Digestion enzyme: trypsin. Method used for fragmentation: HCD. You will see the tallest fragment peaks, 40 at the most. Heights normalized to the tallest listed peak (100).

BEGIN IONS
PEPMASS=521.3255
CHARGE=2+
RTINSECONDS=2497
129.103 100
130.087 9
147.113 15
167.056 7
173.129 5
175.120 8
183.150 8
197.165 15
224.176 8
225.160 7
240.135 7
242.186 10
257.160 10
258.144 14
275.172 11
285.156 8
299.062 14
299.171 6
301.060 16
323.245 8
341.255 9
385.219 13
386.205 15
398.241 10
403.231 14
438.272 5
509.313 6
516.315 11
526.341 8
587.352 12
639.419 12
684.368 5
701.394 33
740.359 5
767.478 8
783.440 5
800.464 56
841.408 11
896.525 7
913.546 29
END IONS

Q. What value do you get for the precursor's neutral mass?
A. 1040.636 Da, from (m/z − 1.00728) × 2.

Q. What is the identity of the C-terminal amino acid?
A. Lysine (K)

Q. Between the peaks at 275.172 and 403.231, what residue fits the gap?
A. That is a gap of 128.059, so it matches glutamine (Q) (residue mass 128.059).

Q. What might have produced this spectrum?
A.
1. KLVNAIQQK: 0.99

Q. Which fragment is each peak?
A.
* 129.103 = y1-H2O
* 800.464 = y7
* 701.394 = y6
* 913.546 = y8
* 147.113 = y1
* 386.205 = y3-NH3
* 258.144 = y2-NH3
* 403.231 = y3
* 385.219 = y3-H2O
* 587.352 = y5
* 639.419 = b6
* 275.172 = y2
* 516.315 = y4
* 398.241 = internal LVNA
* 242.186 = b2
* 257.160 = y2-H2O
* 341.255 = b3
* 130.087 = y1-NH3
* 285.156 = internal VNA
* 526.341 = b5
* 767.478 = b7
* 224.176 = b2-H2O
* 323.245 = b3-H2O
* 225.160 = b2-NH3
* 896.525 = y8-NH3
* 299.171 = internal NAI
* 509.313 = b5-NH3
* 783.440 = y7-NH3
* 684.368 = y6-NH3
* 438.272 = b4-NH3

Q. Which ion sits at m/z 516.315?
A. It is y4 at m/z 516.315: the last 4 residues (IQQK), charge 1+.

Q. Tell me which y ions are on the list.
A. y1, y2, y3, y4, y5, y6, y7 and y8.

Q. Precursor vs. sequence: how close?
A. Expected m/z 521.3244; deviation +2.1 ppm.